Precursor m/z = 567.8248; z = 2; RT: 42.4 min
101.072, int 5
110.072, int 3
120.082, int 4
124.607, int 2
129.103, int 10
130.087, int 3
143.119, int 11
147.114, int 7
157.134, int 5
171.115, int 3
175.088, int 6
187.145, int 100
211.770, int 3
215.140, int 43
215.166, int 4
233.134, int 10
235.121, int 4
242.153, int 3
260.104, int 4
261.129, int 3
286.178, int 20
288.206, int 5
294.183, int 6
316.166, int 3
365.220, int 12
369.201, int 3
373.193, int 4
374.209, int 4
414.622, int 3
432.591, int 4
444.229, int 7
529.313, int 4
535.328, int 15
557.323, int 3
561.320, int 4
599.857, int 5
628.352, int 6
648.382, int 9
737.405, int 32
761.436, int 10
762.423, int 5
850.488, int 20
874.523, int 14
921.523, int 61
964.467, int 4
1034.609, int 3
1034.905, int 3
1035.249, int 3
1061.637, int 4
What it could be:
* M[Oxidation]LLSLSWLR: 90%
Error: +7.3 ppm | Matched intensity: 9% | Order not fixed by the main ion series: M1-L2, S4-L5, S6-W7, L8-R9
Peak identities: 874.52 is y(7), 233.13 is a(2), 761.44 is y(6), 288.21 is y(2), 561.32 is y(4), 261.13 is b(2)

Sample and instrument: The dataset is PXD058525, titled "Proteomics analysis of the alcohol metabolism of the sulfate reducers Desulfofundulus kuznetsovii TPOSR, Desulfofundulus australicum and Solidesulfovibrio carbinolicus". Recorded for this sample: material: cells; genotype: wild type; treatment: electron donor: methanol; dose: 20 mM; medium: sulfate basal medium with cobalt and vitamin B12; time: mid-exponential phase. Proteins were proteolysed with trypsin. Instrument = Orbitrap Exploris 480; fragmentation = HCD.